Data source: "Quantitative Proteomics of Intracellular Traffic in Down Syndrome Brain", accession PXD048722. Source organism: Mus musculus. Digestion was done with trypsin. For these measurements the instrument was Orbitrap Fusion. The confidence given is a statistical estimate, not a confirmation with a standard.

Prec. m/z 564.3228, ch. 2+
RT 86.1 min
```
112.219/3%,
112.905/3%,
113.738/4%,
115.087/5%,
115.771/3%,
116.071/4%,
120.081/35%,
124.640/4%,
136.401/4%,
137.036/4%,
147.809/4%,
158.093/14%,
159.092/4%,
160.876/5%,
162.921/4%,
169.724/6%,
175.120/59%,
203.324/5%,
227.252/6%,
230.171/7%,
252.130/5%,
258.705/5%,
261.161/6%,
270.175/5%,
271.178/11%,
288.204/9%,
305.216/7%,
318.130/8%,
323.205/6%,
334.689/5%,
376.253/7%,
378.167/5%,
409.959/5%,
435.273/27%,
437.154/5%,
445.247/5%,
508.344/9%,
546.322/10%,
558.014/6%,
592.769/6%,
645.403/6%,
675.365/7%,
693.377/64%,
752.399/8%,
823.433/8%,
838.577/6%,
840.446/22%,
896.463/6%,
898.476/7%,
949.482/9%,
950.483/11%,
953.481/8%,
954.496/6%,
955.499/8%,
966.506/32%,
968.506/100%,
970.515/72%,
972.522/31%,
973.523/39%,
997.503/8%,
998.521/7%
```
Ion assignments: 175.12 y1 +R; 288.20 y2 +L; 435.27 y3 +F; 752.40 y6 +STE; 376.25 b1 +[+304.2071]-A; 693.38 b4 +STE; 840.45 b5 +F; 158.09 y1-NH3; 271.18 y2-NH3; 546.32 b3-H2O; 675.37 b4-H2O; 318.13 int. STE; 378.17 int. TEF; 120.08 immonium F; 305.22 whole tag
Best hit: [+304.2071]-ASTEFLR
Confidence: 0.80